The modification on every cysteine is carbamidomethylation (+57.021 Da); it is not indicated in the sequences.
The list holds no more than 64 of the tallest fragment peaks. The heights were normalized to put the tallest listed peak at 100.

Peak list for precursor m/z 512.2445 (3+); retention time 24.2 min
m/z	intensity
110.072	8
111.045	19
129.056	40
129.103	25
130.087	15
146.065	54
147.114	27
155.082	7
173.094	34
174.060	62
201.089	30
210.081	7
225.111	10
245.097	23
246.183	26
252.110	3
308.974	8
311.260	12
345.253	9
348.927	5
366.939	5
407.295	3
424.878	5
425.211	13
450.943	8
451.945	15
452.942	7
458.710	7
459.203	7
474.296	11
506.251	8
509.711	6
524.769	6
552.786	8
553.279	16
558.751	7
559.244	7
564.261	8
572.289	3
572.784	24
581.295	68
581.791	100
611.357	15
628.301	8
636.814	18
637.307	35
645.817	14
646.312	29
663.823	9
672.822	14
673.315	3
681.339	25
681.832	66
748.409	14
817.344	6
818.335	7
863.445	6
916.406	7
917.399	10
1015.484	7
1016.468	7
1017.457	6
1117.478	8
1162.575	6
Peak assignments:
147.114 y(1)
246.183 y(2)
345.253 y(3)
474.296 y(4)
611.357 y(5)
748.409 y(6)
552.786 y(10)^2
581.295 y(11)^2
645.817 y(12)^2
681.339 y(13)^2
174.060 b(1)
245.097 b(2)
129.103 y(1)-H2O
130.087 y(1)-NH3
572.289 y(11)-H2O^2
572.784 y(11)-NH3^2
636.814 y(12)-H2O^2
637.307 y(12)-NH3^2
672.822 y(13)-NH3^2
146.065 a(1)
173.094 int(AE-CO)
201.089 int(AE)
252.110 int(NH)
110.072 immonium H
ID: [Acetyl]-MAEGGGQNHHEVVK
Reliability: 99%
Chemical formula: C63H99N21O22S
Mass error: +8.0 ppm
Intensity explained: 52%
Backbone bonds with an ion: 10 of 13
Protein's organism: Homo sapiens
Measured neutral mass: 1533.712 Da
Residues whose order the peaks leave open: G5-N8

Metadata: Taxonomy: Homo sapiens. Fragmentation | HCD.